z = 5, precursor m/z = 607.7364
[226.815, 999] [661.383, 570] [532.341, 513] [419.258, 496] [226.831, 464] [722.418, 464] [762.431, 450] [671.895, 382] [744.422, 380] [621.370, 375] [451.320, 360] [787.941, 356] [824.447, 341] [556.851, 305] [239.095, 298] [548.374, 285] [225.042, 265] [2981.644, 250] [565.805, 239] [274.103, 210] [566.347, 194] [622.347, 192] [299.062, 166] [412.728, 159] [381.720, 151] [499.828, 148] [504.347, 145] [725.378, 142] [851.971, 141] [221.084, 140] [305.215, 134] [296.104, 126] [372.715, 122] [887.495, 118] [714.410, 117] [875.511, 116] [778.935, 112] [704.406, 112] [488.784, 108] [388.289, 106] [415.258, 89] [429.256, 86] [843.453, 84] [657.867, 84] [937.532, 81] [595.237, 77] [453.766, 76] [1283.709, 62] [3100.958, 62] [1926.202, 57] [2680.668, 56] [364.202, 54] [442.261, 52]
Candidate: [TMTpro]-NIETLTGDLAQMTTENK[TMTpro]DK[TMTpro]
Match probability: 99%
Theoretical neutral mass: 3033.6474 Da; Cleavages seen: 15 of 18; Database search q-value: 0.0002; Source protein: ABC-type organic solvent transporter, solute-binding periplasmic protein (Bd3120, Q6MIN3); Protein positions: 177-195; Measured neutral mass: 3033.646 Da; Order taken from the database: T6-L9
Peak annotations:
b3 661.383
b2 532.341
b1 419.258
y7^2 722.418
b4 762.431
y6^2 671.895
b4-18 744.422
y5^2 621.370
y1 451.320
y8^2 787.941
y4^2 556.851
internal TGD 274.103
y2 566.347
y3^2 499.828
a2 504.347
y9^2 851.971
tag ion 305.215
y10^2 887.495
b5 875.511
y8-18^2 778.935
y9-17^2 843.453

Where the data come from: The sample was taken from Bdellovibrio bacteriovorus HD100. The study measures the proteome of the predatory bacterium Bdellovibrio bacteriovorus HD100 across its whole predatory life cycle on Escherichia coli K-12 MG1655 prey, sampling from 15 min to 7 h after mixing, plus attack-phase predator and prey-only controls. Each biological replicate (five in total) was TMTpro 18-plex labelled with a pooled reference, then fractionated at high pH before LC-MS/MS. Sample conditions: strain: HD100 and K-12 MG1655; material: cell pellet; genotype: wild type; medium: Ca/HEPES buffer. The digesting enzyme was trypsin. Measured on Orbitrap Fusion Lumos.